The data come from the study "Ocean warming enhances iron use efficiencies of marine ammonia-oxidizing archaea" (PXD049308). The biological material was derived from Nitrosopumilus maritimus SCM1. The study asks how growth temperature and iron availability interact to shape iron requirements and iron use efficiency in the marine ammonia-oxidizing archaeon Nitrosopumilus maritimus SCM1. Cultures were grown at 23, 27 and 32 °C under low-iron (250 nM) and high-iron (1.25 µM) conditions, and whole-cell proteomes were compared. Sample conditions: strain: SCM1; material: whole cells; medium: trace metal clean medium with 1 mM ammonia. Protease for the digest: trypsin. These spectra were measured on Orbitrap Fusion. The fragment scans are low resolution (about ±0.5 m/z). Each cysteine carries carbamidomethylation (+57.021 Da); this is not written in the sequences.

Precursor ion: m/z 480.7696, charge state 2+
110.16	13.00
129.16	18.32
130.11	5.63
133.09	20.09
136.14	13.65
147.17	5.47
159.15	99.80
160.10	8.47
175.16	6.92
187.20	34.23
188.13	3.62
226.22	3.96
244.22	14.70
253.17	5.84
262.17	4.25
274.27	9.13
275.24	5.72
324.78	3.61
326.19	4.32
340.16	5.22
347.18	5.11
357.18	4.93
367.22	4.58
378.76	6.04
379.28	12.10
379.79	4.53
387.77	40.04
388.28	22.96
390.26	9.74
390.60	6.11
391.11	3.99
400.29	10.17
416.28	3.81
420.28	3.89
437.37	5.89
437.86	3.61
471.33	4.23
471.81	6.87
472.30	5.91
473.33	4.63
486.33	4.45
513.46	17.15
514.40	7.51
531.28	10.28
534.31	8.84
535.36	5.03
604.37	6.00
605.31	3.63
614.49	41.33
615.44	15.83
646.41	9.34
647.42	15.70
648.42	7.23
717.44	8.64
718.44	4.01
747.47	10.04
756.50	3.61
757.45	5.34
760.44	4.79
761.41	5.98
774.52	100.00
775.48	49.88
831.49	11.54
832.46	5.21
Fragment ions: 129.16 y1-H2O, 147.17 y1, 159.15 a2, 187.20 b2, 226.22 y2-H2O, 244.22 y2, 347.18 b3, 387.77 y6 2+, 400.29 y3, 420.28 a4, 437.37 y7 2+, 471.81 p-H2O 2+, 513.46 y4, 514.40 y4 M+1, 614.49 y5, 615.44 y5 M+1, 717.44 b6, 718.44 b6 M+1, 756.50 y6-H2O, 757.45 y6-NH3, 774.52 y6, 775.48 y6 M+1
Putative IDs:
1. SVCTLRPK - very strong
PTMs: only the fixed ones | Formula: C40H73N13O12S | Calculated mass: 959.5222 Da | Precursor error: +2.5 ppm | Explained intensity: 61% | Bond coverage: 7 of 7 | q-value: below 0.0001 | Protein: 3-dehydroquinate dehydratase (aroD, A9A234) | Species: Nitrosopumilus maritimus | Stretches of unproven order: none